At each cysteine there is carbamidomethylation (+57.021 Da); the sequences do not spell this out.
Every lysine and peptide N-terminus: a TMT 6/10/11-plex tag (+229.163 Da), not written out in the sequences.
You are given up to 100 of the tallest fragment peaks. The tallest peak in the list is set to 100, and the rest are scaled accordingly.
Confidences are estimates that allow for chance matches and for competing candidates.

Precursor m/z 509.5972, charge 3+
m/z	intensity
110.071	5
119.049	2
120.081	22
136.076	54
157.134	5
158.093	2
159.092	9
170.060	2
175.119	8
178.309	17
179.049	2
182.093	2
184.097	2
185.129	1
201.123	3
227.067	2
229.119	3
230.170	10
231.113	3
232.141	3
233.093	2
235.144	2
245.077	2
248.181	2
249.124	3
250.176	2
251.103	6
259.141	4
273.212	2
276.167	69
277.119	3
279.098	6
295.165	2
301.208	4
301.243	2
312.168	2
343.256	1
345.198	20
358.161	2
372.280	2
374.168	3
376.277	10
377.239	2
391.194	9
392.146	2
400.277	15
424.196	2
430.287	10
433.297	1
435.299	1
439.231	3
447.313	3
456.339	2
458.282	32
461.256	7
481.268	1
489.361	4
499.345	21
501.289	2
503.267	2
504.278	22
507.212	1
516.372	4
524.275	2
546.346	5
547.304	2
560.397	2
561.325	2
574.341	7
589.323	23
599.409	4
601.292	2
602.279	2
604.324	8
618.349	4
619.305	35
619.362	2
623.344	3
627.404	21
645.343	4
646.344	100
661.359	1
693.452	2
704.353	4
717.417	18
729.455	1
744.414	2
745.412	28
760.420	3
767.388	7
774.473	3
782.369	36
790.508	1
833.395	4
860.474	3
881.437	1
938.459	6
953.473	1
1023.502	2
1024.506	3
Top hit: DIMGVYDLDTR, 0.99
Calculated monoisotopic mass: 1525.7649 Da; Intensity explained: 65%; Neutral mass: 1525.770 Da; Order taken from the database: none
Fragment matches: 646.34 (b4+), 276.17 (y2+), 136.08 (immonium Y), 782.37 (y6+), 619.31 (y5+), 458.28 (b2+), 745.41 (b5+), 589.32 (b3+), 504.28 (y4+), 345.20 (b1+), 717.42 (a5+), 230.17 (whole tag), 430.29 (a2+), 391.19 (y3+), 175.12 (y1+), 251.10 (internal-YD-CO), 279.10 (internal-YD), 938.46 (y8+), 259.14 (y2-NH3+), 618.35 (a4+), 374.17 (y3-NH3+), 201.12 (internal-DL-CO), 229.12 (internal-DL), 1024.51 (b7+ iso1), 602.28 (y5-NH3+), 561.33 (a3+), 158.09 (y1-NH3+), 1023.50 (b7+), 601.29 (y5-H2O+), 507.21 (internal-YDLD), 881.44 (y7+)
Probably mixed in: GSSIWYGCVLR (3+, m/z 509.61): 461.26 (b3+), 547.30 (y4+), 574.34 (b4+), 604.32 (y5+), 760.42 (b5+), 767.39 (y6+), 953.47 (y7+)

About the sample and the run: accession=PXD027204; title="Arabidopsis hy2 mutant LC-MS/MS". The sample under study is from Arabidopsis thaliana. Sample details: strain: Col-4; material: seedlings; genotype: wild type; medium: half-strength Murashige and Skoog, 1% sucrose, agar; fraction: 5. Protease: trypsin. The measurements used Orbitrap Fusion Lumos as the mass spectrometer and HCD for fragmentation.